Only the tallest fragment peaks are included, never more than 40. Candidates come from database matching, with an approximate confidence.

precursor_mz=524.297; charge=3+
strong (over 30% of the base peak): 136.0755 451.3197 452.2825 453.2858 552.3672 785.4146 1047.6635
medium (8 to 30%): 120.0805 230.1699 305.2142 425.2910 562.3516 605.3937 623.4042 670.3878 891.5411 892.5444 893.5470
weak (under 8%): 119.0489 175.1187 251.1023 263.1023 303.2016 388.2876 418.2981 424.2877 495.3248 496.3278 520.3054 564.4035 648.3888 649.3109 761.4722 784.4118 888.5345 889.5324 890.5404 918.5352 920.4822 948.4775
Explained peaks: immonium F 120.0805, immonium Y 136.0755, int(FD) 263.1023, y3-H2O^2 303.2016, intact tag 305.2142, a1 424.2877, y1 451.3197, b1 452.2825, a2 495.3248, y2 552.3672, y3-H2O 605.3937, y3 623.4042, b3 670.3878, b4 785.4146, a5 920.4822, b5 948.4775
Top hit: (tmtpro)-FAFDYATK(tmtpro), probability 99%
Calculated monoisotopic mass: 1569.8688 Da | Share of listed intensity explained: 64% | Cleavages seen: 6 of 7 | Protein match: Isocitrate dehydrogenase [NAD] subunit, mitochondrial (Idh3b, Q91VA7) | Position in protein: 199-206 | Protein's organism: Mus musculus | Measured neutral mass: 1569.869 Da | Order not shown by the fragments: A2-F3

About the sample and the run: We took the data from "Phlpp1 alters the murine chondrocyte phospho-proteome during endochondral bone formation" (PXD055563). The sample is from Mus musculus. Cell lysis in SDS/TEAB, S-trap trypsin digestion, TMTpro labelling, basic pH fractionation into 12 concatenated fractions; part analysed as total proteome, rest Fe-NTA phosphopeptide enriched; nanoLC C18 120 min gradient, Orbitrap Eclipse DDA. The proteins underwent trypsin digestion.